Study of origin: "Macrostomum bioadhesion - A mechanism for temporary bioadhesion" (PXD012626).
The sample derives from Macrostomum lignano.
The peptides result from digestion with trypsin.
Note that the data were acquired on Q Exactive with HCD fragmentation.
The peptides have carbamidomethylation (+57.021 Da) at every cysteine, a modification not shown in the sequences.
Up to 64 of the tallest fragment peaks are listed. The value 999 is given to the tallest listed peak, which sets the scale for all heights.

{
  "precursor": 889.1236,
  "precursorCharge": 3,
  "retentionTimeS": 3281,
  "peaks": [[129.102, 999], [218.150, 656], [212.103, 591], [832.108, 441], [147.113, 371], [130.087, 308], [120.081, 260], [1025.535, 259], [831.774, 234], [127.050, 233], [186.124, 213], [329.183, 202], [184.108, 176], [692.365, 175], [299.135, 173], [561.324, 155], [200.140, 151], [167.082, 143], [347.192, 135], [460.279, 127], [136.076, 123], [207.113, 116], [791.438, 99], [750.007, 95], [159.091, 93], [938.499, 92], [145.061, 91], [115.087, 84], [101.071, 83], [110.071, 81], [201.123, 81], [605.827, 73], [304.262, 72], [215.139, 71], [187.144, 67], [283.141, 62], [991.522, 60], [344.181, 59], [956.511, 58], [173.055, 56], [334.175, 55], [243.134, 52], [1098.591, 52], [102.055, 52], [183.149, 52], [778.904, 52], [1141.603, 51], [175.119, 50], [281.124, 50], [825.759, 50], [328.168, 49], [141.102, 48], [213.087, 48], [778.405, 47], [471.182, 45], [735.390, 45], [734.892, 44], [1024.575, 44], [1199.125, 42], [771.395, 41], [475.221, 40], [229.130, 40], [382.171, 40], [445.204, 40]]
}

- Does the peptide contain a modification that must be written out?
  No modifications to list.

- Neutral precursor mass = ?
  Neutral mass = 3 × (m/z − 1.00728) = 2664.349 Da.

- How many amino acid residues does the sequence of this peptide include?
  A total of 25 residues.

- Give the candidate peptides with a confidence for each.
  #1 GDPNSTIIRELGSDGKSFVMTLEAK (almost certain, 99%)

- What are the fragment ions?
  m/z 147.113: y1
m/z 218.150: y2
m/z 347.192: y3
m/z 460.279: y4
m/z 561.324: y5
m/z 692.365: y6
m/z 791.438: y7
m/z 938.499: y8
m/z 1025.535: y9
m/z 605.827: y11^2
m/z 1141.603: y21^2
m/z 831.774: y23^3
m/z 173.055: b2
m/z 471.182: b5
m/z 129.102: y1-H2O
m/z 130.087: y1-NH3
m/z 200.140: y2-H2O
m/z 201.123: y2-NH3
m/z 329.183: y3-H2O
m/z 145.061: a2
m/z 281.124: int PNS-H2O
m/z 299.135: int PNS
m/z 334.175: int SFV
m/z 344.181: int TLE
m/z 475.221: int MTLE
m/z 102.055: Imm-E
m/z 120.081: Imm-F
m/z 832.108: y23^3 13C